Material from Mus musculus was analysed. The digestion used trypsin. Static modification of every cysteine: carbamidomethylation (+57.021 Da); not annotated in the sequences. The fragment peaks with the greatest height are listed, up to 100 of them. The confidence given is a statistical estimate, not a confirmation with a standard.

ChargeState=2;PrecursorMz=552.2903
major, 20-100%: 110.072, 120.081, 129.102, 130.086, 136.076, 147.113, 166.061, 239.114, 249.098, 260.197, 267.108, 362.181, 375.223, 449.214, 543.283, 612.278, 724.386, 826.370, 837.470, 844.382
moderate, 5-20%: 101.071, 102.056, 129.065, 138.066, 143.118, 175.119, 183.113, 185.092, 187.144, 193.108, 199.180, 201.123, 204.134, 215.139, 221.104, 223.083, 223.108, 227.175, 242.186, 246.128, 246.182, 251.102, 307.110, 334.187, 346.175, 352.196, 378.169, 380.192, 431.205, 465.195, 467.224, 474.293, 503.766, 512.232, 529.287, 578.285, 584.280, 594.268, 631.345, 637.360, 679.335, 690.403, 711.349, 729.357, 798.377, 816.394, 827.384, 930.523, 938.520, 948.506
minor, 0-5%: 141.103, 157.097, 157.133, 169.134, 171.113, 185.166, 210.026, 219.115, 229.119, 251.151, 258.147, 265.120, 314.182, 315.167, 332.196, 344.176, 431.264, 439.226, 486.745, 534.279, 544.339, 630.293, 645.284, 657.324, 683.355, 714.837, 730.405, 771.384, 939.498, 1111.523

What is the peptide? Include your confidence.
(+27.99)-HTLSYVDIK
Assignment confidence: 0.90

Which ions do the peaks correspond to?
- y1, 147.113
- y2, 260.197
- y3, 375.223
- y4, 474.293
- y5, 637.360
- y6, 724.386
- y7, 837.470
- y8, 938.520
- b1, 166.061
- b2, 267.108
- b3, 380.192
- b4, 467.224
- b5, 630.293
- b6, 729.357
- b7, 844.382
- y1-H2O, 129.102
- y1-NH3, 130.086
- y2-H2O, 242.186
- b2-H2O, 249.098
- b3-H2O, 362.181
- b4-H2O, 449.214
- b5-H2O, 612.278
- b6-H2O, 711.349
- b7-H2O, 826.370
- a1, 138.066
- a2, 239.114
- a3, 352.196
- precursor-H2O++, 543.283
- internal LS-H2O, 183.113
- internal TL-CO, 187.144
- internal LS, 201.123
- internal TL, 215.139
- internal SY-CO, 223.108
- internal DI, 229.119
- internal SY, 251.102
- internal SYVD, 465.195
- imm(H), 110.072
- imm(Y), 136.076

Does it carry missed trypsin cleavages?
None were missed.